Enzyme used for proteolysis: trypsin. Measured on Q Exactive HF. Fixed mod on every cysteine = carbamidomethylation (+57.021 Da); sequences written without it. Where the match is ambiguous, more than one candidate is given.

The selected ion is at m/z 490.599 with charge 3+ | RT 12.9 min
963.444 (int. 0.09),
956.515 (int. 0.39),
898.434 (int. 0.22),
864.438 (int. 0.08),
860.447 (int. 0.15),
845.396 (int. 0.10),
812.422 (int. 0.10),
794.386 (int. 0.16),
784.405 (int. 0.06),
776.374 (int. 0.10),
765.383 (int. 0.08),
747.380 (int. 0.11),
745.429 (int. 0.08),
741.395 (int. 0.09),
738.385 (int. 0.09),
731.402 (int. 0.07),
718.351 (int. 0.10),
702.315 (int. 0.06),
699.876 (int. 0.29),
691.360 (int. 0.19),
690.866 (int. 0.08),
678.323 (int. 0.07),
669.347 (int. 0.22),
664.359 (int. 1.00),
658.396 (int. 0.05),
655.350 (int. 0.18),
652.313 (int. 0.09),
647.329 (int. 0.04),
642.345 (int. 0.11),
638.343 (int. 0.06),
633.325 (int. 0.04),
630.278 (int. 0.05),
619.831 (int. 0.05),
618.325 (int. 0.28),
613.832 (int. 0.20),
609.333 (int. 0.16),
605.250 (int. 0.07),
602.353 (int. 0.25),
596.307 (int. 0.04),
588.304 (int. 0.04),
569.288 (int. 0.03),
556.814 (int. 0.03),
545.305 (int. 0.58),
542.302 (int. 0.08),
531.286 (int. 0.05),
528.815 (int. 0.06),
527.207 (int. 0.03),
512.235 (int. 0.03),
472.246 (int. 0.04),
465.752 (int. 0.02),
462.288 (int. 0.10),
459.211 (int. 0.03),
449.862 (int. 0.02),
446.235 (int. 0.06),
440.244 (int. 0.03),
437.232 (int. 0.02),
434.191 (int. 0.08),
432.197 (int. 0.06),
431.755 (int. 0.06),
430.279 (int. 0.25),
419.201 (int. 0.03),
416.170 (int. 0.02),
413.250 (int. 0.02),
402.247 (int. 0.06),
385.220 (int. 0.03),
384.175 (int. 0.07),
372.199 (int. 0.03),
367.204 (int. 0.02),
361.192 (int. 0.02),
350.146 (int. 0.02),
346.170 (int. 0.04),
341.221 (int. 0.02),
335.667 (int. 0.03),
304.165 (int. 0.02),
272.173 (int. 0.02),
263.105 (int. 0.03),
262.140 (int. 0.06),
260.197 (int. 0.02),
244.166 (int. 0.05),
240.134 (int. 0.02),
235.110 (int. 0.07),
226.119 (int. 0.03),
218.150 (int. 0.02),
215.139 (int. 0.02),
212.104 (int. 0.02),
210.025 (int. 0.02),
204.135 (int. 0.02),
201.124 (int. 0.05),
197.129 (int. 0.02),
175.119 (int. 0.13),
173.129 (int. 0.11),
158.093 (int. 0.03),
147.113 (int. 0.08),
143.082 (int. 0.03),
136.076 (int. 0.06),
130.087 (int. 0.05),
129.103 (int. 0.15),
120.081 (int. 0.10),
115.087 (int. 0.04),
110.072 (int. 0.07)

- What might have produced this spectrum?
  AATNRPNSIDAALR
Certainty: 0.99
Could also be: none close

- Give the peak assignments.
  175.119: y(1)
430.279: y(4)
545.305: y(5)
658.396: y(6)
745.429: y(7)
956.515: y(9)
556.814: y(10)^2
613.832: y(11)^2
664.359: y(12)^2
699.876: y(13)^2
143.082: b(2)
158.093: y(1)-NH3
413.250: y(4)-NH3
655.350: y(12)-H2O^2
690.866: y(13)-H2O^2
691.360: y(13)-NH3^2
226.119: b(3)-H2O
794.386: b(8)-H2O
115.087: a(2)
173.129: internal SI-CO
201.124: internal SI
212.104: internal PN
372.199: internal TNR